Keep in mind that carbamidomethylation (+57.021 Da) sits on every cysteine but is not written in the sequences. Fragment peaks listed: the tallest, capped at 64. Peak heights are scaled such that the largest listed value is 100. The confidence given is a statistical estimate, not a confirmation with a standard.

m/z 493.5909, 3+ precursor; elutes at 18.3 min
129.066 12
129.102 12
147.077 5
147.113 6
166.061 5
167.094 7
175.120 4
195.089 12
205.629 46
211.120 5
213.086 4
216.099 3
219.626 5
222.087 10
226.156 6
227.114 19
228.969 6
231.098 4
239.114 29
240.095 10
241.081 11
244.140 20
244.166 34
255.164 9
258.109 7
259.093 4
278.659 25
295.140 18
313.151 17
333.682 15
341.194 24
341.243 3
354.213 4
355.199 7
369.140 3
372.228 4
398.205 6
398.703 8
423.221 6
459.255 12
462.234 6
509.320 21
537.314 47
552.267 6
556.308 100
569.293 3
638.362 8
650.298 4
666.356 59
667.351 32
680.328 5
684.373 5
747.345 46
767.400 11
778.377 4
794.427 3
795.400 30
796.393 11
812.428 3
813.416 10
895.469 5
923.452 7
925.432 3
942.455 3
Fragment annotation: 147.113: y1; 244.166: y2; 372.228: y3; 459.255: y4; 556.308: y5; 278.659: y5++; 684.373: y6; 813.416: y7; 942.455: y8; 244.140: b2; 341.194: b3; 219.626: b4++; 537.314: b5; 666.356: b6; 333.682: b6++; 795.400: b7; 398.205: b7++; 923.452: b8; 462.234: b8++; 129.102: y1-H2O; 226.156: y2-H2O; 354.213: y3-H2O; 355.199: y3-NH3; 667.351: y6-NH3; 796.393: y7-NH3; 398.703: y7-NH3++; 925.432: y8-NH3; 227.114: b2-NH3; 778.377: b7-NH3; 509.320: a5; 638.362: a6; 767.400: a7; 895.469: a8; 216.099: internal SQ; 231.098: internal EE-CO; 241.081: internal EE-H2O; 258.109: internal EQ; 259.093: internal EE; 295.140: internal QPS-H2O; 313.151: internal QPS; 423.221: internal PPVE; 552.267: internal PPVEE; 680.328: internal PPVEEQ
Ranked matches:
1) SRPPVEEQPSQPK, probability 99%
Calculated mass: 1477.7525 Da | Bond coverage: 11 of 12 | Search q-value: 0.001 | Residues whose order the peaks leave open: S1-R2

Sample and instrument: Sample details: organism: Metallosphaera javensis; material: whole cells; treatment: none (host monoculture). Digestion was done with trypsin. The spectra come from Orbitrap Exploris 480, and fragmentation was by HCD.